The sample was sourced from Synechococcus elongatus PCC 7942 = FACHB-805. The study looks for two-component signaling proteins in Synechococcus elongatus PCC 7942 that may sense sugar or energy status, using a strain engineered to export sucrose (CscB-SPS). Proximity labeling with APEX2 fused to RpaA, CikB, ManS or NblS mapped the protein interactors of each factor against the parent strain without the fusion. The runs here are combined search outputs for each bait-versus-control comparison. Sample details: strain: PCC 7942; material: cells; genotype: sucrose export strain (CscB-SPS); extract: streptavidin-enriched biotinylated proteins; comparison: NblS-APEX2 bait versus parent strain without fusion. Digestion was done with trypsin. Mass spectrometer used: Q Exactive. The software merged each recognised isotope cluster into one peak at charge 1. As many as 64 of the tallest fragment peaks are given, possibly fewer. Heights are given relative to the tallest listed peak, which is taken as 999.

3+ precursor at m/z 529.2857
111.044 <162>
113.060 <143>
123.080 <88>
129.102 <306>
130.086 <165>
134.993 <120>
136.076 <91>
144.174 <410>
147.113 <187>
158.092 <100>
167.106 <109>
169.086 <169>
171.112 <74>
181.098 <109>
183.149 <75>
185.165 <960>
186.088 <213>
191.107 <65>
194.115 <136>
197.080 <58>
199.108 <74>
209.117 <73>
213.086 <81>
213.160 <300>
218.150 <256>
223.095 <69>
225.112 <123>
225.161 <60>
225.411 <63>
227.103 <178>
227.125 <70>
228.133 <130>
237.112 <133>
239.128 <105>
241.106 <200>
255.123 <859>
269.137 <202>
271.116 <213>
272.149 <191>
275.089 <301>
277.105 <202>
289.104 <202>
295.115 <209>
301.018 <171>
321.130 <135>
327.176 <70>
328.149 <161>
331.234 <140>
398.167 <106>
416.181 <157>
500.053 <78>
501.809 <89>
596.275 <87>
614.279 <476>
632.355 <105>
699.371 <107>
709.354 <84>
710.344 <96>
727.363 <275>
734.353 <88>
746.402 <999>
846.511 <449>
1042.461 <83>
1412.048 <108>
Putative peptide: TPETANLINAETLAK
Match probability: 99%
Chemical formula: C68H116N18O25
Intensity explained: 30%
Backbone bonds with an ion: 8 of 14
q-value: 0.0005
Protein's organism: Synechococcus elongatus
Annotated peaks:
- y1, 147.113
- y2, 218.150
- y3, 331.234
- y7, 746.402
- b2, 199.108
- b3, 328.149
- b6, 614.279
- b7, 727.363
- y1-H2O, 129.102
- y1-NH3, 130.086
- b2-H2O, 181.098
- b7-H2O, 709.354
- a2, 171.112
- a7, 699.371
- internal ETAN, 416.181